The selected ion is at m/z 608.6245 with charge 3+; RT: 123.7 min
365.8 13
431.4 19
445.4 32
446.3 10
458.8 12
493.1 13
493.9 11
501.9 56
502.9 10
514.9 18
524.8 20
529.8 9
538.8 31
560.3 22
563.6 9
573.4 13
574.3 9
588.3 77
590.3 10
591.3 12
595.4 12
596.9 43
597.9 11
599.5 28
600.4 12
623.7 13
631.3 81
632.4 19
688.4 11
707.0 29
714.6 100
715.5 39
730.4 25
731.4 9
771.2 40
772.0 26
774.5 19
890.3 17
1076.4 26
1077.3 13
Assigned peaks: 431.4 (y4) | 560.3 (y5 +E) | 631.3 (y6 +A) | 730.4 (y7 +V) | 365.8 (y7(2+)) | 458.8 (y8(2+) +W) | 595.4 (y10(2+) +SW) | 774.5 (y13(2+) +DDK) | 890.3 (b7-18) | 538.8 (b8-18(2+)) | 588.3 (b9-18(2+)) | 688.4 (b11-18(2+)) | 632.4 (y6 iso1) | 731.4 (y7 iso1)
Peptide call: EFDDKSWWVAELNGK
P(correct): 0.99
Mods: none
Monoisotopic mass: 1822.8526 Da
Error: -0.5 ppm
Matched intensity: 38%
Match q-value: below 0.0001
Neutral mass: 1822.852 Da

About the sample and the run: The sample originates from Magallana gigas. The sample: material: gill mitochondria; extract: phosphoprotein-enriched mitochondrial proteins. The sample was digested using trypsin. The method of fragmentation was CID. MS2 resolution: low (0.5 m/z tolerance).